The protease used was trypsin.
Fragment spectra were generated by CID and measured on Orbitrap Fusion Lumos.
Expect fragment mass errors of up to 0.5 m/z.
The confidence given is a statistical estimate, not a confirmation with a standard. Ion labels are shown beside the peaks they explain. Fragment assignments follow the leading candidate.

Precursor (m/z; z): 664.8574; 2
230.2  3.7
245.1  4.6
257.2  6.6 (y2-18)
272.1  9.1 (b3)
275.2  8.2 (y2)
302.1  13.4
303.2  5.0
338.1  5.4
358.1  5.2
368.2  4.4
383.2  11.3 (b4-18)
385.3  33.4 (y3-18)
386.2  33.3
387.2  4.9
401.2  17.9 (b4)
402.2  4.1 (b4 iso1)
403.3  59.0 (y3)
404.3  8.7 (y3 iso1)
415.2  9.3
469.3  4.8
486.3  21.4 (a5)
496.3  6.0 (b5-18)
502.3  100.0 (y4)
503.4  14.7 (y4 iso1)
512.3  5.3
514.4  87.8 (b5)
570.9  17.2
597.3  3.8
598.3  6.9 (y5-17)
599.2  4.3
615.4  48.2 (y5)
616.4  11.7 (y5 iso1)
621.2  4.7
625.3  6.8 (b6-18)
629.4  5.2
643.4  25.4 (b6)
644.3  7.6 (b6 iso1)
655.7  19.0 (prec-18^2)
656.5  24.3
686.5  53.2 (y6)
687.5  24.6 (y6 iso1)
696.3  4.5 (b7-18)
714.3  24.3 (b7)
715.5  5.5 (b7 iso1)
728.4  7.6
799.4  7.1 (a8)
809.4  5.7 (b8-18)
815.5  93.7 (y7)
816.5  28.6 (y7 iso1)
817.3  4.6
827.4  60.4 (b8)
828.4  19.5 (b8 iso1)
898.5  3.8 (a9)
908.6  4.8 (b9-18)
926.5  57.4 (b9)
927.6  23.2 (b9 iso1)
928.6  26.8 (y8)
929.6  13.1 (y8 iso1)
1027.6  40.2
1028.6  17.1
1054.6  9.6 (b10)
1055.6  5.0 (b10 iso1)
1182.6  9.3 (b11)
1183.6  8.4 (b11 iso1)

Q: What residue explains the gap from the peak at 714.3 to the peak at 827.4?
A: That is a gap of 113.1, so it matches leucine or isoleucine (L/I) (residue mass 113.1).

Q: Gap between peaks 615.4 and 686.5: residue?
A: The residue mass of alanine (A) is 71.0, which matches the gap of 71.1.

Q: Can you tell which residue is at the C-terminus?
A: That is lysine (K).

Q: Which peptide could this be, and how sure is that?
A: VGDEIEALVQQK - high, 99%

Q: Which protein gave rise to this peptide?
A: Small ribosomal subunit protein bS1 (rpsA, U1GH13), residues 100 to 111.